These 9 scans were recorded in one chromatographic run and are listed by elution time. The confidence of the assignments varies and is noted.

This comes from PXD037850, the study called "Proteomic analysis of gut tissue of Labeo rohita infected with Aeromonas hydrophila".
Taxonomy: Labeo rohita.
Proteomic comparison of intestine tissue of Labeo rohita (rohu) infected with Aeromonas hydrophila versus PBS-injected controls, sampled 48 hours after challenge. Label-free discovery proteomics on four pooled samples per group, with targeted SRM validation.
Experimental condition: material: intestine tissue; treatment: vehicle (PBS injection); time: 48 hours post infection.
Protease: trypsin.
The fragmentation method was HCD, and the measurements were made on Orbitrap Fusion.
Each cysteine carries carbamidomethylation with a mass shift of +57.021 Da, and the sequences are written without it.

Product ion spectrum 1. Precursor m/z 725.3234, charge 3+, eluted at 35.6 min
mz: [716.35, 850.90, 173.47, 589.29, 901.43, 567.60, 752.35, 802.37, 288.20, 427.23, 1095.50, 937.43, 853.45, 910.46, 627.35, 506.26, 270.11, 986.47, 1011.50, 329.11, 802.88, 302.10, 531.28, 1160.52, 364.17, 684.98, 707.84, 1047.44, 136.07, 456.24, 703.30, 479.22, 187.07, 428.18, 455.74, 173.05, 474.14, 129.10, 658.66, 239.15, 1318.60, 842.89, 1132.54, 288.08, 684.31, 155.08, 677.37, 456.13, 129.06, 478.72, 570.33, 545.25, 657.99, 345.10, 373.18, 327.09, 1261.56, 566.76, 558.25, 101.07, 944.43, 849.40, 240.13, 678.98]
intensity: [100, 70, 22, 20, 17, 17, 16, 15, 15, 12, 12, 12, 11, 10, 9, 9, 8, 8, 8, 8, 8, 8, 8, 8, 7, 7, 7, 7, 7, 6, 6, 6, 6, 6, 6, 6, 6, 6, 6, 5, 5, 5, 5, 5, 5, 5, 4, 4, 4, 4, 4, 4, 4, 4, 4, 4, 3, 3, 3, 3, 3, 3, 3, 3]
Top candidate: GDDGEPGDPGTDNNRPGPPGPR
Estimated confidence: very likely
Modified residues: none | Theoretical neutral mass: 2172.9421 Da | Explained intensity: 40% | Backbone bonds with an ion: 8 of 21
Labelled peaks:
173.05: b2
270.11: int PGD
288.08: b3
302.10: int DGE
327.09: b4-18
345.10: b4
456.13: b5-18
474.14: b5
531.28: y10^2
677.37: y7
707.84: y14-17^2
716.35: y14^2
802.37: y16^2
850.90: y17^2

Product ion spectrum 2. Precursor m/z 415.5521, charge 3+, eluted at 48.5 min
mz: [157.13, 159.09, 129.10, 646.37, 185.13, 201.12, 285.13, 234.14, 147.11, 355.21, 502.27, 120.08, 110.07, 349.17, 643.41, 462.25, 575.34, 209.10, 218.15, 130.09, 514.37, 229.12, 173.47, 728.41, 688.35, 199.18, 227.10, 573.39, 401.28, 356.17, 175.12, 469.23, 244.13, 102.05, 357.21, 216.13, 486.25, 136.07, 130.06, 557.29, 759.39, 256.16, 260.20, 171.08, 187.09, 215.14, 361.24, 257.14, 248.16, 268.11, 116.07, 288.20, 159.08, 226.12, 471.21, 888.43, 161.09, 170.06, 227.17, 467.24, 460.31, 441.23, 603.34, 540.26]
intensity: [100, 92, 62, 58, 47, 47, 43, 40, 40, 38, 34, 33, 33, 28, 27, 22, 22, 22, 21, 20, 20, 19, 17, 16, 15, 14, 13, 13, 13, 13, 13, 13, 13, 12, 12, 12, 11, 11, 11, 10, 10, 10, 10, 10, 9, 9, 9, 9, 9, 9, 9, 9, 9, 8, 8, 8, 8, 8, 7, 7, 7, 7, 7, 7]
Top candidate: KDLEAWFHAK
Estimated confidence: near certain
Modified residues: none | Theoretical neutral mass: 1243.6350 Da | Explained intensity: 45% | Backbone bonds with an ion: 8 of 9
Labelled peaks:
102.05: E immonium
110.07: H immonium
120.08: F immonium
129.10: y1-18
130.09: y1-17
147.11: y1
159.09: W immonium
201.12: y2-17
216.13: a2
218.15: y2
226.12: b2-18
227.10: b2-17
244.13: b2
355.21: y3
356.17: int FHA
357.21: b3
469.23: b4-17
471.21: int WFH
486.25: b4
502.27: y4
540.26: b5-17
557.29: b5
688.35: y5
759.39: y6
888.43: y7
Likely also present: ALALIDSK/2 at m/z 415.75, with b2 185.13, y2 234.14, b3 256.16, y3 349.17, y4 462.25, y5 575.34, y6 646.37

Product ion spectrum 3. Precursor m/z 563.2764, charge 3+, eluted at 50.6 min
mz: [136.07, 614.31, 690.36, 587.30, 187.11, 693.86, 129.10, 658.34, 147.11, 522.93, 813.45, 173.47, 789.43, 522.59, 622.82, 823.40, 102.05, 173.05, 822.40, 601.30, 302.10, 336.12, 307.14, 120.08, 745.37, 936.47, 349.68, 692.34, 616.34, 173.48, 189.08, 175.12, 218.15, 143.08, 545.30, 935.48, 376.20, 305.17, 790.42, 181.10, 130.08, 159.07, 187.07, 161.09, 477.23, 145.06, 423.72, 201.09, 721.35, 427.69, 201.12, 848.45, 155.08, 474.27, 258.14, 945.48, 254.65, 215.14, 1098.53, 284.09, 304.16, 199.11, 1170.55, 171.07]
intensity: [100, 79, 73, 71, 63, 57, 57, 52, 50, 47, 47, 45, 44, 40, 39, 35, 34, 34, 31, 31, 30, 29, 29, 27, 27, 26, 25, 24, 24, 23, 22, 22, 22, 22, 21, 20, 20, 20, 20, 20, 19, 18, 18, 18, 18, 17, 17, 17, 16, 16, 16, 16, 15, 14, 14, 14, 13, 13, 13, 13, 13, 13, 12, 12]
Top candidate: DGEAAAPFRPETPMAK
Estimated confidence: very likely
Modified residues: none | Theoretical neutral mass: 1686.8036 Da | Explained intensity: 33% | Backbone bonds with an ion: 7 of 15
Labelled peaks:
102.05: E immonium
120.08: F immonium
129.10: y1-18
130.08: y1-17
145.06: a2
147.11: y1
173.05: b2
201.12: y2-17
218.15: y2
284.09: b3-18
302.10: b3
587.30: y10^2
614.31: y11-17^2
622.82: y11^2
658.34: y12^2
693.86: y13^2

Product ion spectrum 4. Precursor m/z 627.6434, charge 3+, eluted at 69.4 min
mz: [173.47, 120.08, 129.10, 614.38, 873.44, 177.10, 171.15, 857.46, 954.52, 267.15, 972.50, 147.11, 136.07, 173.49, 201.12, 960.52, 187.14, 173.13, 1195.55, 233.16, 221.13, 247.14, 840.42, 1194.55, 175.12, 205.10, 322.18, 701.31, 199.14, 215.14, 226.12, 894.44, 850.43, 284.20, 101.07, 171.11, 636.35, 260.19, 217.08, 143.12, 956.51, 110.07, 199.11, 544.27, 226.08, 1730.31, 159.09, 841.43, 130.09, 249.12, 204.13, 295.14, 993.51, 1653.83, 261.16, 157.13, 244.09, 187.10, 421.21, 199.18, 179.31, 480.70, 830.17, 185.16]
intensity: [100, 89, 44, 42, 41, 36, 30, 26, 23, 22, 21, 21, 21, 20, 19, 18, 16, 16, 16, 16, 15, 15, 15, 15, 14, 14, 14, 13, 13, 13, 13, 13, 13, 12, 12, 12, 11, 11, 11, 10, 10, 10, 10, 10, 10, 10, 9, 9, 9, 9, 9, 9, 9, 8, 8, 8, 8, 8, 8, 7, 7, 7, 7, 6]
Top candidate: TDESYELSVDQPSAVLK
Estimated confidence: very likely
Modified residues: none | Theoretical neutral mass: 1879.9051 Da | Explained intensity: 18% | Backbone bonds with an ion: 5 of 16
Labelled peaks:
101.07: Q immonium
129.10: y1-18
130.09: y1-17
136.07: Y immonium
147.11: y1
217.08: b2
260.19: y2
614.38: y6
857.46: y8

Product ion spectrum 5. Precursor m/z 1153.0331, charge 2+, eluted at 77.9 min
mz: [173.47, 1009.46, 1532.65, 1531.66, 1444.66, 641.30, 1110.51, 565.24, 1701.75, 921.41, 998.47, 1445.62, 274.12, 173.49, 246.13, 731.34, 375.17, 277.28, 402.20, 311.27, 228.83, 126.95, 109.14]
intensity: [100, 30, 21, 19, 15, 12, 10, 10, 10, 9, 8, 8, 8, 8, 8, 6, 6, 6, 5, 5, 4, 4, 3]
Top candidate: CLTQTGISGNYTPFSLETCR
Estimated confidence: very likely
Modified residues: only the fixed ones | Theoretical neutral mass: 2304.0515 Da | Explained intensity: 37% | Backbone bonds with an ion: 8 of 19
Labelled peaks:
246.13: a2
274.12: b2
375.17: b3
565.24: y4
1009.46: y8
1110.51: y9
1444.66: y12
1531.66: y13
1701.75: y15

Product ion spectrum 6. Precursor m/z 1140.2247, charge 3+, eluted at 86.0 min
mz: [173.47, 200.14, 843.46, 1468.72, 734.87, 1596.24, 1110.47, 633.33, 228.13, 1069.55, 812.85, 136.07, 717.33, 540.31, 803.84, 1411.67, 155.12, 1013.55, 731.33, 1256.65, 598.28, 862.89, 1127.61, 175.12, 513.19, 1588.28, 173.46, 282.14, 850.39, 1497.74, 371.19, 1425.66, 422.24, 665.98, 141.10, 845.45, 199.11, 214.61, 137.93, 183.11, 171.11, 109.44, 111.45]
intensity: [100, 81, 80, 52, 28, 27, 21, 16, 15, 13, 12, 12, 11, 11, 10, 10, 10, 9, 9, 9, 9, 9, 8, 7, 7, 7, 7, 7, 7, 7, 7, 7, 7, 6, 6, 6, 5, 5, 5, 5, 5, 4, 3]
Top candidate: NIPTTANEFLTHEGYYVPDENGLPIGQSVSR
Estimated confidence: very likely
Modified residues: none | Theoretical neutral mass: 3417.6477 Da | Explained intensity: 54% | Backbone bonds with an ion: 8 of 30
Labelled peaks:
136.07: Y immonium
171.11: int GL
175.12: y1
199.11: int PT
200.14: a2
228.13: b2
422.24: y8^2
513.19: int EGYY
633.33: y6
734.87: b13^2
843.46: y8
1013.55: y10
1127.61: y11
1256.65: y12
1468.72: b13
1596.24: y29^2

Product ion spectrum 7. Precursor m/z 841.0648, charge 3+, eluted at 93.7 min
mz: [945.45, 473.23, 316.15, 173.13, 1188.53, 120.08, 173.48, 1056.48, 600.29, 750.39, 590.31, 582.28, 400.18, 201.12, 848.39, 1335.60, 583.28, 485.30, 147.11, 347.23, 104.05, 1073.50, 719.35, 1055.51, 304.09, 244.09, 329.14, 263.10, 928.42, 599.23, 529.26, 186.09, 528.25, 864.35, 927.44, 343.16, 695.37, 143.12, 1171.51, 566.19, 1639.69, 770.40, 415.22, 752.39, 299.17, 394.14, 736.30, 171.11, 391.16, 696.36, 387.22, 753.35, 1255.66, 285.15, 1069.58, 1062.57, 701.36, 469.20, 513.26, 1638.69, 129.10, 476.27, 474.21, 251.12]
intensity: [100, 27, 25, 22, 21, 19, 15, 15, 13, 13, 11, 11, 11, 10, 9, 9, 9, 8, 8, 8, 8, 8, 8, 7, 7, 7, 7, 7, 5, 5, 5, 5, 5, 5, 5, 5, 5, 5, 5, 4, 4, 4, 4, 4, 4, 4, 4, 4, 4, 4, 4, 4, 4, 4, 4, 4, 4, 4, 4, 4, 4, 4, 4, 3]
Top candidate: SIDVNAIGIGDMFDQPEENESLK
Estimated confidence: near certain
Modified residues: none | Theoretical neutral mass: 2520.1690 Da | Explained intensity: 83% | Backbone bonds with an ion: 17 of 22
Labelled peaks:
104.05: M immonium
120.08: F immonium
129.10: y1-18
143.12: int IG-28
147.11: y1
171.11: int IG
173.13: a2
186.09: int NA
201.12: b2
244.09: int DQ
263.10: int FD
285.15: int VNA
299.17: int NAI
304.09: int GDM
316.15: b3
329.14: int DVN
343.16: int GIGD
347.23: y3
387.22: a4
391.16: int FDQ
394.14: int DMF
400.18: int DVNA
415.22: b4
473.23: y8^2
476.27: y4
528.25: y9-18^2
529.26: b5
582.28: b6-18
590.31: y5
599.23: int PEENE
600.29: b6
695.37: b7-18
696.36: b7-17
719.35: y6
752.39: b8-18
770.40: b8
848.39: y7
927.44: y8-18
928.42: y8-17
945.45: y8
1056.48: y9-17
1073.50: y9
1171.51: y10-17
1188.53: y10
1335.60: y11
1638.69: y14
1639.69: y14+i

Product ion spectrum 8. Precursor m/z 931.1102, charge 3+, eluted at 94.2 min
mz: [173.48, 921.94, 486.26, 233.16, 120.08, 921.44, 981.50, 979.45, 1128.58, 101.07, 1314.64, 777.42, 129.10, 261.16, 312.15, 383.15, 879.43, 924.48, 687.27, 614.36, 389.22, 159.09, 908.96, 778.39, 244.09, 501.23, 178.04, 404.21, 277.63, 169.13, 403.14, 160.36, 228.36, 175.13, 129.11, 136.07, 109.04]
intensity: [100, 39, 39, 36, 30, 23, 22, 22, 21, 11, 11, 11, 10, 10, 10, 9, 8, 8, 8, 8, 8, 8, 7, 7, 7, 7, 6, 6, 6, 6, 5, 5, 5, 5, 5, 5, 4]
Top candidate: FLQDTMVDPVDSEWFGFYKPGQGK
Estimated confidence: very likely
Modified residues: none | Theoretical neutral mass: 2790.3000 Da | Explained intensity: 59% | Backbone bonds with an ion: 10 of 23
Labelled peaks:
101.07: Q immonium
120.08: F immonium
129.10: y1-18
136.07: Y immonium
159.09: W immonium
233.16: a2
244.09: int QD
261.16: b2
312.15: int VDP
389.22: b3
486.26: y5
614.36: y6
777.42: y7
921.44: y16^2
921.94: y16^2+i
924.48: y8
981.50: y9
1128.58: y10
1314.64: y11

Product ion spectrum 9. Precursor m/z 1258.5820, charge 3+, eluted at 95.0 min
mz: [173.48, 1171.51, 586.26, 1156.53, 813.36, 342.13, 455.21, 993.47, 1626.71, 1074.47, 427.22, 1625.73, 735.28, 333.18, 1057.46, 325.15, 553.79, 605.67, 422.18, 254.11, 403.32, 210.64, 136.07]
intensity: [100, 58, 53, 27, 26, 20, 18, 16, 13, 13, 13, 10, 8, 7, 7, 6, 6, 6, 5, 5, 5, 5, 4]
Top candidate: LGLGIDEDEDVPVEEPSSAPVPEDIPPLEGDDDASR
Estimated confidence: toss-up
Labelled peaks:
333.18: y3
342.13: int PED
455.21: int PVEE
586.26: y11^2
735.28: y7
813.36: y15^2
1057.46: b10
1074.47: y10
1156.53: b11
1171.51: y11
1625.73: y15